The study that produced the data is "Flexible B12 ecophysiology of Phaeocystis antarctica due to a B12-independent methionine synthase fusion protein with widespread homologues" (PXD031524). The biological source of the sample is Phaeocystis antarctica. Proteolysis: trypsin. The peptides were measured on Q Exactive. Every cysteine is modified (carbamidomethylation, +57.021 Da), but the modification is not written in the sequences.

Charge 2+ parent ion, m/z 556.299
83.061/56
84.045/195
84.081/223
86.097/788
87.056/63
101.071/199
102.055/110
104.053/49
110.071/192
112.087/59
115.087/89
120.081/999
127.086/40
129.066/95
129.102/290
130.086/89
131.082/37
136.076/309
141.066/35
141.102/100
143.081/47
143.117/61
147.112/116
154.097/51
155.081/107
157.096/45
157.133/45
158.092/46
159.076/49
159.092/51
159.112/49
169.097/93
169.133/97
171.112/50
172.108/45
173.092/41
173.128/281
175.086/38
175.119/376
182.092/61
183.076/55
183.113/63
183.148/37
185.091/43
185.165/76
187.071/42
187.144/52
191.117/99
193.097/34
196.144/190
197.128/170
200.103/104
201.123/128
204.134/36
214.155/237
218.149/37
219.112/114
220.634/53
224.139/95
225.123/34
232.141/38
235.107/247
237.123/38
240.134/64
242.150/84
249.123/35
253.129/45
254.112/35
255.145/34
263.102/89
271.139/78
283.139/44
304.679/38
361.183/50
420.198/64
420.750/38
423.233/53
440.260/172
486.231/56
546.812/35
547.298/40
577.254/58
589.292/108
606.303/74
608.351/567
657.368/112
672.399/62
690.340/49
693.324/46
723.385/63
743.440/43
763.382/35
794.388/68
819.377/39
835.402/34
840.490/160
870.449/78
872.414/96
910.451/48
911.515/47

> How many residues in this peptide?
It contains 10 residues.

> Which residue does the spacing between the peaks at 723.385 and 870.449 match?
Here the gap is 147.064, a match for phenylalanine (F) with its residue mass of 147.068.

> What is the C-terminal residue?
Arginine, symbol R.

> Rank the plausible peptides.
QIFDPAPPAR 0.99

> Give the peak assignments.
175.119: y1; 440.260: y4; 608.351: y6; 304.679: y6++; 723.385: y7; 870.449: y8; 242.150: b2; 158.092: y1-NH3; 423.233: y4-NH3; 224.139: b2-H2O; 225.123: b2-NH3; 486.231: b4-H2O; 101.071: a1; 214.155: a2; 547.298: precursor-H2O++; 84.045: Imm-Q-NH3; 86.097: Imm-L/I; 112.087: Imm-R-NH3; 120.081: Imm-F

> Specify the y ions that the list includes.
y1, y4, y6, y7 and y8.

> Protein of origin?
RNA helicase (PANT1444_LOCUS8808, A0A7S0EJ64), residues 163 to 172.

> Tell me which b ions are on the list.
b2.

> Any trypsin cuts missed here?
Count: 0.